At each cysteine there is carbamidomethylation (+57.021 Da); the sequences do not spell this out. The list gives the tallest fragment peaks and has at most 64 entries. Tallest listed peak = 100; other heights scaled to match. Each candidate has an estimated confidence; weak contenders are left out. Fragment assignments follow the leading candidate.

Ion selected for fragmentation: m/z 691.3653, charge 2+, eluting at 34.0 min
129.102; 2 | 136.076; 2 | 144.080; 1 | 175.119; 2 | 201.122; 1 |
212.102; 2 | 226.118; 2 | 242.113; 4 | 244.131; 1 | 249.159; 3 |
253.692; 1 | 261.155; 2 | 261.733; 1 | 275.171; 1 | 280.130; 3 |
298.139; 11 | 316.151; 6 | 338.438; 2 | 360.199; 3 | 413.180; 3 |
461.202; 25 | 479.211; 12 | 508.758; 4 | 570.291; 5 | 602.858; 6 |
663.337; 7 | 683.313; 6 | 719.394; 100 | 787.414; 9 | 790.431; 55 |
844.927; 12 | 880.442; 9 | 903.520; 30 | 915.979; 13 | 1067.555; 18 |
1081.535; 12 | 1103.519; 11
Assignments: 175.119 y1; 719.394 y7; 360.199 y7 2+; 790.431 y8; 903.520 y9; 316.151 b3; 479.211 b4; 663.337 b6; 298.139 b3-H2O; 461.202 b4-H2O; 212.102 PGG internal; 226.118 APG internal; 136.076 imm(Y)
Call: [Formyl]-VSTYLAPGGPHVR (confidence 40%)
Observed mass: 1380.716 Da

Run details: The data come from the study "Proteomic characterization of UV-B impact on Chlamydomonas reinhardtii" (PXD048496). The sample was taken from Chlamydomonas reinhardtii. Cells disrupted with glass beads; membrane-enriched pellet solubilized in SDS/Laemmli, stacked in NuPAGE gel, in-gel trypsin digestion; nanoLC-MS/MS on a C18 column with 120-min gradient, Q Exactive HF, label-free. The sample: material: cells, membrane-enriched pellet; treatment: control (UV-B blocked); time: 16 h; medium: High Salt Medium. Digestion of the proteins employed trypsin. MS instrument: Q Exactive HF.